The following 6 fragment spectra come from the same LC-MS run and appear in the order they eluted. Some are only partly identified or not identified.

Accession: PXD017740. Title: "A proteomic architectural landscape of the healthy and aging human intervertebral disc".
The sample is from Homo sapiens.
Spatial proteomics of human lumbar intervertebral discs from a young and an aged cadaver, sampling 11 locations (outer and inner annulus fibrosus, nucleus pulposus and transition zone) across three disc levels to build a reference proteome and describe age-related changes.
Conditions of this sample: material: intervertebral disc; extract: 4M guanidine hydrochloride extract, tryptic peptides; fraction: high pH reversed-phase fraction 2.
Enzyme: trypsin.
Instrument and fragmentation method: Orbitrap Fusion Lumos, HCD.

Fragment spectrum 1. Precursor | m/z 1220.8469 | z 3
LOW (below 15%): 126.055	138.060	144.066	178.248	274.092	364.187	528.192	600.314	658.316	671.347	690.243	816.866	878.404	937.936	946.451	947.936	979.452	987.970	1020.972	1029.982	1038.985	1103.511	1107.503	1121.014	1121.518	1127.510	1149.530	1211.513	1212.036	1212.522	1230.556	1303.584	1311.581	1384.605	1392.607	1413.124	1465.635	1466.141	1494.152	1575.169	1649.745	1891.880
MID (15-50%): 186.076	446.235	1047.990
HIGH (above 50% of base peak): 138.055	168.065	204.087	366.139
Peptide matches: {"TVYVHAN(HexNAc4Hex5Fuc1)QTGYPDPSSR": "strong, 90%"}
From protein: Aggrecan core protein (ACAN, P16112) | Precursor neutral mass: 3659.519 Da | Residues the ladder does not order: T1-Y3, V4-H5, G10-Y11, P12-D13, P14-R17
Annotated peaks: 446.24: y4; 658.32: y6; 878.40: y8; 979.45: y9; 1107.50: y10; 364.19: b3; 600.31: b5; 671.35: b6; 138.06: ox HexNAc fragment; 144.07: ox HexNAc fragment; 168.07: ox HexNAc-2H2O; 186.08: ox HexNAc-H2O; 204.09: ox HexNAc; 366.14: ox HexHexNAc; 528.19: ox Hex2HexNAc; 946.45: Y0(2+); 1047.99: Y1(2+); 1121.01: Y1+Fuc(2+); 1149.53: Y2(2+); 1230.56: Y3(2+); 1311.58: Y4(2+); 1392.61: Y5(2+); 1891.88: Y0; 1121.52: Y1+Fuc(2+)+i

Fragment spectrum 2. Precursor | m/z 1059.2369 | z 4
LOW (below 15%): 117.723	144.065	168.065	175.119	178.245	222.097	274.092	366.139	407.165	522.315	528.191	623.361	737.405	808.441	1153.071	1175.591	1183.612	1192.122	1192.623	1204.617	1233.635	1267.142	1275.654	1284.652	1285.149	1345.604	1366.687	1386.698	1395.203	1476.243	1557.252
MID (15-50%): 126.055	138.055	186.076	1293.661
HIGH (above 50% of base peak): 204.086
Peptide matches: {"LGLSFNSISAVDN(HexNAc6Hex3Fuc1)GSLANTPHLR": "strong, 90%"}
From protein: Decorin (DCN, P07585) | Precursor neutral mass: 4232.918 Da | Residues the ladder does not order: L1-D12, N13-L16, P20-L22
Annotated peaks: 175.12: y1; 522.32: y4; 623.36: y5; 737.41: y6; 808.44: y7; 1204.62: b12; 138.06: ox HexNAc fragment; 144.07: ox HexNAc fragment; 168.07: ox HexNAc-2H2O; 186.08: ox HexNAc-H2O; 204.09: ox HexNAc; 366.14: ox HexHexNAc; 528.19: ox Hex2HexNAc; 1192.12: Y0(2+); 1293.66: Y1(2+); 1366.69: Y1+Fuc(2+); 1395.20: Y2(2+); 1557.25: Y4(2+); 1192.62: Y0(2+)+i

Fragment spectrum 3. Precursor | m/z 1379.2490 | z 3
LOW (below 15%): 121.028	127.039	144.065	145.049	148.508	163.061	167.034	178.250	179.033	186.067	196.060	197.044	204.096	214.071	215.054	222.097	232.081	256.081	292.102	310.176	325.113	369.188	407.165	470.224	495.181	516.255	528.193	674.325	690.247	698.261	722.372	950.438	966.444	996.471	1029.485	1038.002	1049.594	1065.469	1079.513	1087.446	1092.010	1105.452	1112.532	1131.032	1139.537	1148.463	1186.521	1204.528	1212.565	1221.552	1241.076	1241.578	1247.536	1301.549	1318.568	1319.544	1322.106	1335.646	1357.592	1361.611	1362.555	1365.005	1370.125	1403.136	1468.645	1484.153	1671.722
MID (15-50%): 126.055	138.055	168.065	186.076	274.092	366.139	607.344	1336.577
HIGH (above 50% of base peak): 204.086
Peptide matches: {"YFWYHN(HexNAc4Hex5Fuc1NeuAc1)DTLLDPSLYK with an M+1 precursor": "strong, 90%"}
From protein: Cartilage intermediate layer protein 1 (CILP, O75339) | Precursor neutral mass: 4134.725 Da (M+1 peak) | Residues the ladder does not order: Y1-D7, T8-L10, P12-L14, Y15-K16
Annotated peaks: 310.18: y2; 607.34: y5; 722.37: y6; 1049.59: y9; 1468.65: b11; 138.06: ox HexNAc fragment; 144.07: ox HexNAc fragment; 168.07: ox HexNAc-2H2O; 186.08: ox HexNAc-H2O; 204.09: ox HexNAc; 274.09: ox NeuAc-H2O; 292.10: ox NeuAc; 366.14: ox HexHexNAc; 528.19: ox Hex2HexNAc; 1038.00: Y0(2+); 1139.54: Y1(2+); 1212.57: Y1+Fuc(2+); 1241.08: Y2(2+); 1322.11: Y3(2+); 1403.14: Y4(2+); 1484.15: Y5(2+); 1241.58: Y2(2+)+i

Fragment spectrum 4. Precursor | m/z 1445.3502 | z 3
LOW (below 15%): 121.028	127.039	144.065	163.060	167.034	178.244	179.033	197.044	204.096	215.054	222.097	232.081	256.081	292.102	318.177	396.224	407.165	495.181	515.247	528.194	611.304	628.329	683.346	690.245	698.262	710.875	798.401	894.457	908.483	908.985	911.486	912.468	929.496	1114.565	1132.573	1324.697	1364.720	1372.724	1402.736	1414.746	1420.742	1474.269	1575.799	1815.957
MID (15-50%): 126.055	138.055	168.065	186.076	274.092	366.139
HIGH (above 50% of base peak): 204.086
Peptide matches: {"IADTN(HexNAc4Hex3NeuAc1)ITSIPQGLPPSLTELHLDGNK": "strong, 90%"}
From protein: Decorin (DCN, P07585) | Precursor neutral mass: 4333.029 Da | Residues the ladder does not order: I1-N5, T7-I9, P10-L13, P14-L20, H21-D23, G24-K26
Annotated peaks: 318.18: y3; 683.35: y6; 1420.74: y13; 710.88: y13(2+); 1815.96: y17; 908.48: y17(2+); 515.25: b5; 628.33: b6; 929.50: b9; 1402.74: y13-H2O; 611.30: b6-NH3; 798.40: b8-H2O; 911.49: b9-H2O; 912.47: b9-NH3; 138.06: ox HexNAc fragment; 144.07: ox HexNAc fragment; 168.07: ox HexNAc-2H2O; 186.08: ox HexNAc-H2O; 204.09: ox HexNAc; 274.09: ox NeuAc-H2O; 292.10: ox NeuAc; 366.14: ox HexHexNAc; 528.19: ox Hex2HexNAc; 1372.72: Y0(2+); 1474.27: Y1(2+); 1575.80: Y2(2+); 396.22: internal IPQG; 908.99: y17(2+)+i

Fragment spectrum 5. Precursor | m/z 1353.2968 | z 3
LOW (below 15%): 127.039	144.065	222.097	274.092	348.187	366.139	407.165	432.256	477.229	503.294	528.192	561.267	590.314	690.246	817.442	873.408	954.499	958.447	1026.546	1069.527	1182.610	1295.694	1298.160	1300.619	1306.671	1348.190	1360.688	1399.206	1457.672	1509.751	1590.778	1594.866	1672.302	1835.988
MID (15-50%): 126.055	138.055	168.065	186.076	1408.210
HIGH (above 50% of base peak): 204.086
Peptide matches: {"AFENVTDLQWLILDHNLLENSK, glycosylated (about 1445 Da of glycan, composition uncertain), taking the precursor as the M+1 isotope peak": "strong, 90%"}
Precursor neutral mass: 4056.869 Da
Annotated peaks: 348.19: y3; 477.23: y4; 590.31: y5; 817.44: y7; 954.50: y8; 1069.53: y9; 1182.61: y10; 1295.69: y11; 1594.87: y13; 1835.99: y15; 1026.55: y17(2+); 561.27: b5; 1300.62: b11-NH3; 138.06: ox HexNAc fragment; 144.07: ox HexNAc fragment; 168.07: ox HexNAc-2H2O; 186.08: ox HexNAc-H2O; 204.09: ox HexNAc; 366.14: ox HexHexNAc; 528.19: ox Hex2HexNAc; 1306.67: Y0(2+); 1408.21: Y1(2+); 1509.75: Y2(2+); 1590.78: Y3(2+)

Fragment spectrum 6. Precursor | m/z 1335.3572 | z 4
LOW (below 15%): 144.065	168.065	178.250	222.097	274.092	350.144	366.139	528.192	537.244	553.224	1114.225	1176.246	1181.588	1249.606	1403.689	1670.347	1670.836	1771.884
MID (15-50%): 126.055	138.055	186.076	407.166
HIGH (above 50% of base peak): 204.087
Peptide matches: unidentified
Precursor neutral mass: 5337.400 Da